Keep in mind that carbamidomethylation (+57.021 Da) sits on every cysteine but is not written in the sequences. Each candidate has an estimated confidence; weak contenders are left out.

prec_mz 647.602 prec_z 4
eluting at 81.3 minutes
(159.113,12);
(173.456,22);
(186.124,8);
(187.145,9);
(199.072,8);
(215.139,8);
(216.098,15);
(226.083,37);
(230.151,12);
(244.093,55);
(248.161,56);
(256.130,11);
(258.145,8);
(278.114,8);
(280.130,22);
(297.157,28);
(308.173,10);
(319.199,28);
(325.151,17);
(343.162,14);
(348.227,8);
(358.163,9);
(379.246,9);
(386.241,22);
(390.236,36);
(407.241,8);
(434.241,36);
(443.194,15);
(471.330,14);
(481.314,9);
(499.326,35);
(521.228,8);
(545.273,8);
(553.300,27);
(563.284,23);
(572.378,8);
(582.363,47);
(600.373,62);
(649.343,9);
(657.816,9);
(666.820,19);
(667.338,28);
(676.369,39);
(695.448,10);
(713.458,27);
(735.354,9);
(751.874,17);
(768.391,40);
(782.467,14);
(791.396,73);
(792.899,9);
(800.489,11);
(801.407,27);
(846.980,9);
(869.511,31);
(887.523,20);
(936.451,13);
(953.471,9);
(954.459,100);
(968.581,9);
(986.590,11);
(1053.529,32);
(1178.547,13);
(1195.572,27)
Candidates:
#1 KGSIITLSSVVGLHGNAGQTNYAATK (prob. 99%)
Modifications: none
Calculated monoisotopic mass: 2586.3766 Da
Bonds covered: 18 of 25
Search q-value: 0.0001
From protein: 3-oxoacyl-[acyl-carrier-protein] reductase (fabG, D5RE93)
Location: 130-155
Observed mass: 2586.379 Da
Fragment ions: 186.124: b2+ | 187.145: int IT-CO | 215.139: int IT | 216.098: int TN | 230.151: y2-H2O+ | 248.161: y2+ | 256.130: b3-NH3+ | 258.145: int GSI | 278.114: int NY | 308.173: int GLH | 319.199: y3+ | 348.227: b7-H2O++ | 386.241: b4+ | 390.236: y4+ | 407.241: int VGLH | 471.330: a5+ | 481.314: b5-H2O+ | 499.326: b5+ | 553.300: y5+ | 572.378: a6+ | 582.363: b6-H2O+ | 600.373: b6+ | 657.816: y13-H2O++ | 666.820: y13++ | 667.338: y6+ | 695.448: b7-H2O+ | 713.458: b7+ | 751.874: y15++ | 768.391: y7+ | 792.899: y16-NH3++ | 800.489: b8+ | 801.407: y16++ | 869.511: b9-H2O+ | 887.523: b9+ | 936.451: y9-NH3+ | 953.471: y9+ | 968.581: b10-H2O+ | 986.590: b10+ | 1178.547: y12-NH3+ | 1195.572: y12+

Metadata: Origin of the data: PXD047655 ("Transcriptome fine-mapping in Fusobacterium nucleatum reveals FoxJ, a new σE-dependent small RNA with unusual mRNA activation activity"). The material is from Fusobacterium nucleatum subsp. nucleatum ATCC 23726. Sample details: strain: ATCC 23726; material: cells; genome: NZ_CP028109.1. The sample was digested using trypsin. MS/MS on Orbitrap Fusion, fragmentation by HCD.